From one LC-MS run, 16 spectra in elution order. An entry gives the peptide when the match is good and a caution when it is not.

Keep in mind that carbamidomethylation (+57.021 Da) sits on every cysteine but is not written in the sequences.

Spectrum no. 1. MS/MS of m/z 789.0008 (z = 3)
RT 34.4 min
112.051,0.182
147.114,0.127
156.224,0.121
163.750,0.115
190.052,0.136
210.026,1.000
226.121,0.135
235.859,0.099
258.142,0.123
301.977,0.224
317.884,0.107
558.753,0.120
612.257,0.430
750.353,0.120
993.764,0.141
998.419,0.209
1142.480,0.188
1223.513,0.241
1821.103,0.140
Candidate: [Acetyl]-M[Oxidation]EHNKVDTEPQDSYDDQQK - 60%; alternatively other - 40%
Precursor neutral mass: 2363.981 Da
Peaks accounted for: 147.114 [y1] | 190.052 [b1] | 258.142 [y2-NH3] | 612.257 [y10++] | 998.419 [y8] | 1142.480 [b9] | 1223.513 [y10]

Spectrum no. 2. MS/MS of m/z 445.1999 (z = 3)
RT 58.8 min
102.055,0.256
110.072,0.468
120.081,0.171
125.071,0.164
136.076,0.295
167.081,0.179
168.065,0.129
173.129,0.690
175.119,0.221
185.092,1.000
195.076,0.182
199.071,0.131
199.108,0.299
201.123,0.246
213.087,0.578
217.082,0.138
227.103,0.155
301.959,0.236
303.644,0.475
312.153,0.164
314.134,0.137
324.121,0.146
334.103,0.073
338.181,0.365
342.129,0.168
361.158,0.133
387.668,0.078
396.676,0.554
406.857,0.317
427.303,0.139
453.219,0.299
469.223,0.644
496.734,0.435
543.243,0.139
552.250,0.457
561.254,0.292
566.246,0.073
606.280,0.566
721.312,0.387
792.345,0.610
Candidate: DPESIADHMYR - 99%
Mods: none
Share of listed intensity explained: 88%
Cleavages seen: 10 of 10
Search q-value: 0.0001
Precursor neutral mass: 1332.578 Da
Peaks accounted for: 102.055 [Imm-E] | 110.072 [Imm-H] | 136.076 [Imm-Y] | 173.129 [internal SI-CO] | 175.119 [y1] | 185.092 [a2] | 195.076 [b2-H2O] | 199.071 [internal ES-H2O] | 199.108 [internal PE-CO] | 201.123 [internal SI] | 213.087 [b2] | 217.082 [internal ES] | 227.103 [internal PE] | 303.644 [y4++] | 314.134 [a3] | 324.121 [b3-H2O] | 338.181 [y2] | 342.129 [b3] | 361.158 [y5++] | 387.668 [y6-H2O++] | 396.676 [y6++] | 406.857 [y10+++] | 453.219 [y7++] | 469.223 [y3] | 496.734 [y8++] | 552.250 [y9-H2O++] | 561.254 [y9++] | 606.280 [y4] | 721.312 [y5] | 792.345 [y6]

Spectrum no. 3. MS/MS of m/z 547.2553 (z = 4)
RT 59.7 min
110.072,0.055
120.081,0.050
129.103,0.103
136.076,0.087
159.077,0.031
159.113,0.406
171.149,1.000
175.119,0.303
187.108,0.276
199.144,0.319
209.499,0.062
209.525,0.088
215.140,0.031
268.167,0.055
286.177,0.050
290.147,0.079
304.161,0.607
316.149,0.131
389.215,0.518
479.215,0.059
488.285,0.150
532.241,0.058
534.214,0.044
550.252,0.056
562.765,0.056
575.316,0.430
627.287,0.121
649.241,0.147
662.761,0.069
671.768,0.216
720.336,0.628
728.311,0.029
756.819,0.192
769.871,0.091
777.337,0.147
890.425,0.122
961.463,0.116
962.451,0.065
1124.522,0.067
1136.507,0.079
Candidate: GENSYSHHLDSDIGVSVVDR - 90%
Mods: none
Share of listed intensity explained: 33%
Cleavages seen: 8 of 19
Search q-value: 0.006
Precursor neutral mass: 2184.992 Da
Peaks accounted for: 110.072 [Imm-H] | 136.076 [Imm-Y] | 159.077 [a2] | 175.119 [y1] | 268.167 [internal VSV-H2O] | 286.177 [internal VSV] | 290.147 [y2] | 316.149 [internal LDS] | 389.215 [y3] | 488.285 [y4] | 575.316 [y5] | 662.761 [b12-H2O++] | 671.768 [b12++] | 728.311 [b13++] | 756.819 [b14++]

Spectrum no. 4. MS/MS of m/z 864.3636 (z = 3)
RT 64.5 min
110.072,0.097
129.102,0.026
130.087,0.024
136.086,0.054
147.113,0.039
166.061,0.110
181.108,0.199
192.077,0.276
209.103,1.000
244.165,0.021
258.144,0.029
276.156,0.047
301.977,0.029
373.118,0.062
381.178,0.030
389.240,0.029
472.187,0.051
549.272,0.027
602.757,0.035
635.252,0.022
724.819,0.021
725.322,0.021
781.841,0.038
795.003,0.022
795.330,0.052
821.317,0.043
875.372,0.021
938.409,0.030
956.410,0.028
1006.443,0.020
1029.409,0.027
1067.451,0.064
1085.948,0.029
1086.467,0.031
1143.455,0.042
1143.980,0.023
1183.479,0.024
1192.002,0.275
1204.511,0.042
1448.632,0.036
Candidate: AHPDCVYADNPFHECASACLEK - 99%
Mods: only the fixed ones
Share of listed intensity explained: 78%
Cleavages seen: 12 of 21
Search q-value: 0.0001
Precursor neutral mass: 2590.069 Da
Peaks accounted for: 110.072 [Imm-H] | 129.102 [y1-H2O] | 130.087 [y1-NH3] | 147.113 [y1] | 181.108 [a2] | 209.103 [b2] | 258.144 [y2-H2O] | 276.156 [y2] | 373.118 [internal PDC] | 381.178 [y7-NH3++] | 389.240 [y3] | 472.187 [internal PDCV] | 549.272 [y4] | 602.757 [y10++] | 635.252 [internal PDCVY] | 724.819 [y12++] | 725.322 [y12++ isotope] | 781.841 [y13++] | 795.003 [y20+++] | 938.409 [y8] | 956.410 [y16++] | 1029.409 [b9] | 1067.451 [y9] | 1085.948 [y18++] | 1143.455 [b10] | 1183.479 [y20-NH3++] | 1192.002 [y20++] | 1204.511 [y10] | 1448.632 [y12]

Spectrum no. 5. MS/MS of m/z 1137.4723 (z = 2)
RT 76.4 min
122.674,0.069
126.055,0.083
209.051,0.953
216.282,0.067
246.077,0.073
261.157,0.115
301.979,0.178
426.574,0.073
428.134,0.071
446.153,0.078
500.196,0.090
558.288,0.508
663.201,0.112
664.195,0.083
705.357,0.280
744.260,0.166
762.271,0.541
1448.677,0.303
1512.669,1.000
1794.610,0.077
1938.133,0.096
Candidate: DSGGECGVPAETM[Oxidation]FDFPAENK - 90%
Mods: oxidation on M13
Share of listed intensity explained: 62%
Cleavages seen: 6 of 20
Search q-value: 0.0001
Precursor neutral mass: 2272.930 Da
Peaks accounted for: 261.157 [y2] | 446.153 [b5] | 558.288 [y5] | 663.201 [b7] | 705.357 [y6] | 744.260 [b8-H2O] | 762.271 [b8] | 1448.677 [y13-CH4SO] | 1512.669 [y13]

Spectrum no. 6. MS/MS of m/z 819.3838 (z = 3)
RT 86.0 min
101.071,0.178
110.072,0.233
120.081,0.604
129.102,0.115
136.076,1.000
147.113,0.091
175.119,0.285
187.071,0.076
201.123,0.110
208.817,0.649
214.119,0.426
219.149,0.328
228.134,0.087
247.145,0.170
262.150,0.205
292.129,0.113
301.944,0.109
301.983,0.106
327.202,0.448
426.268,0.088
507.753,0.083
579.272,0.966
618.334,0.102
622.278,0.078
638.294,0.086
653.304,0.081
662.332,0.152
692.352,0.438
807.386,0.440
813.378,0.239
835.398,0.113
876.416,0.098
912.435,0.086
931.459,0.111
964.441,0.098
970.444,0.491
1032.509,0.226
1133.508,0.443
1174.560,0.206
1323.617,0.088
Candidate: VGPLHNPSETYQYYDLPFCR - 90%
Mods: only the fixed ones
Share of listed intensity explained: 62%
Cleavages seen: 9 of 19
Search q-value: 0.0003
Precursor neutral mass: 2455.130 Da
Peaks accounted for: 101.071 [Imm-Q] | 110.072 [Imm-H] | 120.081 [Imm-F] | 129.102 [a2] | 136.076 [Imm-Y] | 175.119 [y1] | 292.129 [internal YQ] | 507.753 [b10-H2O++] | 579.272 [y4] | 618.334 [b6] | 622.278 [y9-H2O++] | 692.352 [y5] | 807.386 [y6] | 813.378 [parent-H2O+++] | 931.459 [b9] | 970.444 [y7] | 1032.509 [b10] | 1133.508 [y8] | 1323.617 [b12]

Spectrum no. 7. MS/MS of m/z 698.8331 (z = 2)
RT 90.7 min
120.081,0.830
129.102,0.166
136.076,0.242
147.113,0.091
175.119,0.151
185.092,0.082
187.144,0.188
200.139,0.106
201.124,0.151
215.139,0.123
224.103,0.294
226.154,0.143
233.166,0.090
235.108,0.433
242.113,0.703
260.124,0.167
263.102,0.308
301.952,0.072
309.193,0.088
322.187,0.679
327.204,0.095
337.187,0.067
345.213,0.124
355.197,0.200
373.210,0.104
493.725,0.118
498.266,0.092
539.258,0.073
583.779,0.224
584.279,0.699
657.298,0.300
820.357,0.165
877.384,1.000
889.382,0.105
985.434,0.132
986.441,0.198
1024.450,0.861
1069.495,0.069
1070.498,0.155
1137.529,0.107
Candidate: GTTLFGYGYDFR - 99%
Mods: none
Share of listed intensity explained: 67%
Cleavages seen: 7 of 11
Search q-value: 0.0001
Precursor neutral mass: 1395.652 Da
Peaks accounted for: 120.081 [Imm-F] | 136.076 [Imm-Y] | 175.119 [y1] | 187.144 [internal TL-CO] | 215.139 [internal TL] | 235.108 [internal DF-CO] | 242.113 [b3-H2O] | 260.124 [b3] | 263.102 [internal DF] | 322.187 [y2] | 345.213 [a4] | 355.197 [b4-H2O] | 373.210 [b4] | 657.298 [y5] | 820.357 [y6] | 877.384 [y7] | 1024.450 [y8] | 1137.529 [y9]

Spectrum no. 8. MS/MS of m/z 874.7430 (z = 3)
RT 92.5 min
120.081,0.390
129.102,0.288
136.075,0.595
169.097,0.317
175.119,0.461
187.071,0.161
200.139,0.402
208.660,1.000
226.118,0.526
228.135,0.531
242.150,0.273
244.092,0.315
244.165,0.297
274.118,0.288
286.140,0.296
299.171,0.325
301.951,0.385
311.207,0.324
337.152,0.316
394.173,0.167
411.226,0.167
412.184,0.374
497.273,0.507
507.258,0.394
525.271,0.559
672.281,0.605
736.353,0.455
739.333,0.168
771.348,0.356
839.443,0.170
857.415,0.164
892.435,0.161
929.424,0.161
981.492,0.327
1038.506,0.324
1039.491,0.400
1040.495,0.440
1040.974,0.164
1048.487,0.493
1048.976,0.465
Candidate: NLALMTHVTTDEEEGPLVAMCYK - 90%
Mods: only the fixed ones
Share of listed intensity explained: 26%
Cleavages seen: 6 of 22
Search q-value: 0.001
Species: Arabidopsis thaliana
Precursor neutral mass: 2621.207 Da
Peaks accounted for: 129.102 [y1-H2O] | 136.075 [Imm-Y] | 200.139 [a2] | 228.135 [b2] | 299.171 [b3] | 672.281 [y5] | 771.348 [y6] | 981.492 [y8] | 1038.506 [y9]

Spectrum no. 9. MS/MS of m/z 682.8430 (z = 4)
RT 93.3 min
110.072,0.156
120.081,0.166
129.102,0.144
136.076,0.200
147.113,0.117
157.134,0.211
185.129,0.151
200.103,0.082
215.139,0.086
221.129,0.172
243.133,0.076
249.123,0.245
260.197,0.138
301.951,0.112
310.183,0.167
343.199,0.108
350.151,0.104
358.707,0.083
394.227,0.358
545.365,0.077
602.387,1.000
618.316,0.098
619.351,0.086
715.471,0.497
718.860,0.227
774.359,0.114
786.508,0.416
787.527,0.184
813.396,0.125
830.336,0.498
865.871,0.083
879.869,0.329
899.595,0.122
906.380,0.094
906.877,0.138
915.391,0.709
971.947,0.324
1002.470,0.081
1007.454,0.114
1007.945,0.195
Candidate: ATGDTHIDDHHTNEDVALAIGTALLK - 90%
Mods: none
Share of listed intensity explained: 60%
Cleavages seen: 9 of 25
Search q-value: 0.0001
Precursor neutral mass: 2727.343 Da
Peaks accounted for: 110.072 [Imm-H] | 129.102 [y1-H2O] | 147.113 [y1] | 157.134 [internal AL-CO] | 185.129 [internal AL] | 260.197 [y2] | 343.199 [internal AIGT] | 545.365 [y5] | 602.387 [y6] | 715.471 [y7] | 786.508 [y8] | 830.336 [b15++] | 879.869 [b16++] | 899.595 [y9] | 906.380 [b17-H2O++] | 906.877 [b17-NH3++] | 915.391 [b17++] | 1007.454 [b19++]

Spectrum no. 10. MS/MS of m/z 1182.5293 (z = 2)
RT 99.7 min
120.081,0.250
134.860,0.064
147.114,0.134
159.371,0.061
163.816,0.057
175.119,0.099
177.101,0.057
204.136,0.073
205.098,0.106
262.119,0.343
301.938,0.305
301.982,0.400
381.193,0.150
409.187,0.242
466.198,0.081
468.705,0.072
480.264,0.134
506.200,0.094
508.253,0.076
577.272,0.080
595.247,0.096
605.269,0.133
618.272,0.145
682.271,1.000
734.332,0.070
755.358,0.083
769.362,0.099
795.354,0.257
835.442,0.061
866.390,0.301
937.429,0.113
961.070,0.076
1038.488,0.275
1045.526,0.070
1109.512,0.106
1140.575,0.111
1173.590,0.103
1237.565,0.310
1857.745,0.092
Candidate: GFGFVNFNDEGAATAAISEM[Oxidation]DGK - 99%
Mods: oxidation on M20
Share of listed intensity explained: 70%
Cleavages seen: 16 of 22
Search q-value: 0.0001
Precursor neutral mass: 2363.044 Da
Peaks accounted for: 120.081 [Imm-F] | 147.114 [y1] | 177.101 [a2] | 204.136 [y2] | 205.098 [b2] | 262.119 [b3] | 381.193 [a4] | 409.187 [b4] | 466.198 [y4] | 480.264 [a5] | 508.253 [b5] | 595.247 [y5] | 605.269 [b6-NH3] | 618.272 [y6-CH4SO] | 682.271 [y6] | 769.362 [b7] | 795.354 [y7] | 866.390 [y8] | 937.429 [y9] | 1038.488 [y10] | 1109.512 [y11] | 1237.565 [y13]

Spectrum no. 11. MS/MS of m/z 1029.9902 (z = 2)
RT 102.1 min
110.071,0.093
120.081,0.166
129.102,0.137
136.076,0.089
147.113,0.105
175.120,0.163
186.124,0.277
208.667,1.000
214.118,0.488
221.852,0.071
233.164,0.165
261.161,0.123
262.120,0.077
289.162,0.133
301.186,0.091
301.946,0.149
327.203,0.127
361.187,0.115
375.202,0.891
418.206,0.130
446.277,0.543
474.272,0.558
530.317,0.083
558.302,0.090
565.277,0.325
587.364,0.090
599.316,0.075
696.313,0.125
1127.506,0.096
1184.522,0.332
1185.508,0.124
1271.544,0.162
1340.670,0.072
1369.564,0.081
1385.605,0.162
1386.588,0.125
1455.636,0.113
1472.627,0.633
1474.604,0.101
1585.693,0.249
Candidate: LFNVISNSGGTSWMFENR - 99%
Mods: none
Share of listed intensity explained: 70%
Cleavages seen: 13 of 17
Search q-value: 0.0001
Precursor neutral mass: 2057.966 Da
Peaks accounted for: 120.081 [Imm-F] | 175.120 [y1] | 186.124 [internal NV-CO] | 214.118 [internal NV] | 233.164 [a2] | 261.161 [b2] | 262.120 [internal FN] | 289.162 [y2] | 327.203 [internal NVI] | 361.187 [internal FNV] | 375.202 [b3] | 418.206 [y3] | 446.277 [a4] | 474.272 [b4] | 565.277 [y4] | 587.364 [b5] | 696.313 [y5] | 1127.506 [y9] | 1184.522 [y10] | 1271.544 [y11] | 1385.605 [y12] | 1472.627 [y13] | 1585.693 [y14]

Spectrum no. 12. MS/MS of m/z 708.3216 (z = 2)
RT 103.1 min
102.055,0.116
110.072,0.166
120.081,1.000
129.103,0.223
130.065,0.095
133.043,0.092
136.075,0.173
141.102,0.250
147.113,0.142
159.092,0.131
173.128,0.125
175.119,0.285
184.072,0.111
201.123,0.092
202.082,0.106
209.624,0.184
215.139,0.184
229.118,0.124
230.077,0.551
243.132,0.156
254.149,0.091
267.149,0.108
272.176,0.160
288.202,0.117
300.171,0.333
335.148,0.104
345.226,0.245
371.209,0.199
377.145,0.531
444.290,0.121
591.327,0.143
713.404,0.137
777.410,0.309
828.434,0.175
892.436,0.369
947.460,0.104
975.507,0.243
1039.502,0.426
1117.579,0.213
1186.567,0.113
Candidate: NDFFDWM[Oxidation]VGIR - 99%
Mods: oxidation on M7
Share of listed intensity explained: 59%
Cleavages seen: 9 of 10
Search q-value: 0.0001
Precursor neutral mass: 1414.629 Da
Peaks accounted for: 120.081 [Imm-F] | 159.092 [Imm-W] | 175.119 [y1] | 202.082 [a2] | 230.077 [b2] | 288.202 [y2] | 345.226 [y3] | 377.145 [b3] | 444.290 [y4] | 591.327 [y5] | 713.404 [y6-CH4SO] | 777.410 [y6] | 828.434 [y7-CH4SO] | 892.436 [y7] | 975.507 [y8-CH4SO] | 1039.502 [y8] | 1186.567 [y9]

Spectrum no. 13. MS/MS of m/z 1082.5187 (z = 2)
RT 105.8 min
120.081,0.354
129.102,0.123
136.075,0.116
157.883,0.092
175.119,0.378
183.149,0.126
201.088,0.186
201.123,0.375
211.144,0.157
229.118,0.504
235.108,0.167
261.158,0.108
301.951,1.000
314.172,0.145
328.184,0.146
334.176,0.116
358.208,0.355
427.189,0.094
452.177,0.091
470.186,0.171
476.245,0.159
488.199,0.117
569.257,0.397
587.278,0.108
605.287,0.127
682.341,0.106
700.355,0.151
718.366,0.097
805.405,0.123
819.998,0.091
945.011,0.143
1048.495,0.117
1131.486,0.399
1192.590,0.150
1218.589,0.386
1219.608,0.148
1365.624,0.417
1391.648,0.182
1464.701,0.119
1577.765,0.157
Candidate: EADATVLVM[Oxidation]GLDQSIEAETR - 90%
Mods: oxidation on M9
Share of listed intensity explained: 41%
Cleavages seen: 12 of 19
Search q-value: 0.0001
Precursor neutral mass: 2163.023 Da
Peaks accounted for: 175.119 [y1] | 201.088 [b2] | 314.172 [internal IEA] | 470.186 [b5-H2O] | 476.245 [y4] | 488.199 [b5] | 569.257 [b6-H2O] | 587.278 [b6] | 605.287 [y5] | 682.341 [b7-H2O] | 700.355 [b7] | 718.366 [y6] | 805.405 [y7] | 1048.495 [y9] | 1218.589 [y11] | 1365.624 [y12] | 1464.701 [y13] | 1577.765 [y14]

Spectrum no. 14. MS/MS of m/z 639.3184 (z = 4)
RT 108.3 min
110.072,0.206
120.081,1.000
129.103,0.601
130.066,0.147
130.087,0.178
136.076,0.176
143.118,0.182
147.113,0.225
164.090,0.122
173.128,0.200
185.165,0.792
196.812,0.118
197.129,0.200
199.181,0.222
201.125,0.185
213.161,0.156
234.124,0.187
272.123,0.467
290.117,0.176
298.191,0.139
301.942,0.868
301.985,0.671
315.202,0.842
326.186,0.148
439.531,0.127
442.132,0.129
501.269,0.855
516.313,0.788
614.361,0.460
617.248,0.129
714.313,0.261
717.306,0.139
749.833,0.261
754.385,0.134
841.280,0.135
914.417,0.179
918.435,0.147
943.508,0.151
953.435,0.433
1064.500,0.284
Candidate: TDREDVHM[Oxidation]NIEAALTDLIGEPAK - 90%
Mods: oxidation on M8
Share of listed intensity explained: 35%
Cleavages seen: 8 of 22
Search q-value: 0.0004
Precursor neutral mass: 2553.244 Da
Peaks accounted for: 110.072 [Imm-H] | 129.103 [y1-H2O] | 130.087 [y1-NH3] | 147.113 [y1] | 201.125 [y2-NH3] | 272.123 [internal EAA] | 315.202 [y3] | 501.269 [y5] | 617.248 [b5] | 714.313 [b12++] | 749.833 [b13++] | 914.417 [b16++] | 943.508 [y9]

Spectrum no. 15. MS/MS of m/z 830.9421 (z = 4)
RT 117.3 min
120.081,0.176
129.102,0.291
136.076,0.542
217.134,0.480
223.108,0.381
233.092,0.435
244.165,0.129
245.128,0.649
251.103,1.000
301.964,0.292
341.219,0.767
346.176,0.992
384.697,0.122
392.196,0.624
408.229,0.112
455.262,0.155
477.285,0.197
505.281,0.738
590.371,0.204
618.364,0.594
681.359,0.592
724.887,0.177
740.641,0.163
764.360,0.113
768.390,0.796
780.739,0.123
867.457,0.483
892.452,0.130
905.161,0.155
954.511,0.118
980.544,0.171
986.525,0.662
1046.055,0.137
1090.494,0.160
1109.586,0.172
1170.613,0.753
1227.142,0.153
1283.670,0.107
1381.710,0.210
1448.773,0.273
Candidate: YSIPFFLLPSHDVEVKPLEELVSPENPPK - 99%
Mods: none
Share of listed intensity explained: 87%
Cleavages seen: 14 of 28
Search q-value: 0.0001
Precursor neutral mass: 3319.739 Da
Peaks accounted for: 120.081 [Imm-F] | 129.102 [y1-H2O] | 136.076 [Imm-Y] | 217.134 [internal PF-CO] | 223.108 [a2] | 233.092 [b2-H2O] | 244.165 [y2] | 245.128 [internal PF] | 251.103 [b2] | 341.219 [y3] | 346.176 [b3-H2O] | 384.697 [y7++] | 392.196 [internal PFF] | 408.229 [internal FFL] | 455.262 [y4] | 505.281 [internal IPFF] | 618.364 [internal PFFLL] | 681.359 [y6] | 724.887 [y13++] | 768.390 [y7] | 780.739 [y21+++] | 867.457 [y8] | 905.161 [y24+++] | 980.544 [y9] | 986.525 [y26+++] | 1109.586 [y10] | 1170.613 [y21++] | 1227.142 [y22++] | 1448.773 [y13]

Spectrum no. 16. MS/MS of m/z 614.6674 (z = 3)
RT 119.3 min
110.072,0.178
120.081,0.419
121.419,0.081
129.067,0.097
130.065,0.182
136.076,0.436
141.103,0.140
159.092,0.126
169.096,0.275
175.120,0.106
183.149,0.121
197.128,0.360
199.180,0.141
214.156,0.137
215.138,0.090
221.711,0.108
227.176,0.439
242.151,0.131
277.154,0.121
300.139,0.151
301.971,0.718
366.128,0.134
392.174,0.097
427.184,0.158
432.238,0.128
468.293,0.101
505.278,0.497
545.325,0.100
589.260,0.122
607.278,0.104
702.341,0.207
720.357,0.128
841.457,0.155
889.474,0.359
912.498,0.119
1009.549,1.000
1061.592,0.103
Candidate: QLSDYIIPAMLEALHK - 90%
Mods: none
Share of listed intensity explained: 60%
Cleavages seen: 7 of 15
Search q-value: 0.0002
Precursor neutral mass: 1840.980 Da
Peaks accounted for: 110.072 [Imm-H] | 136.076 [Imm-Y] | 141.103 [internal PA-CO] | 169.096 [internal PA] | 199.180 [internal II-CO] | 214.156 [a2] | 227.176 [internal II] | 242.151 [b2] | 277.154 [internal YI] | 300.139 [internal PAM] | 366.128 [internal SDY] | 427.184 [b4-NH3] | 468.293 [y4] | 505.278 [y9++] | 589.260 [b5-H2O] | 607.278 [b5] | 702.341 [b6-H2O] | 720.357 [b6] | 841.457 [y7] | 912.498 [y8] | 1009.549 [y9]

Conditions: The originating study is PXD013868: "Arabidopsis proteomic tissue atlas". The sample comes from Arabidopsis thaliana. Tissues homogenized, trypsin digested; full proteome fractionated by hydrophilic strong anion exchange (24 fractions), phosphopeptides IMAC-enriched and basic RP fractionated; native SEC (Superose 6, 80 fractions); DDA on Q Exactive HF. Recorded for this sample: strain: Columbia-0; genotype: wild type. Proteolysis: trypsin. Spectra were recorded on Q Exactive HF using HCD fragmentation.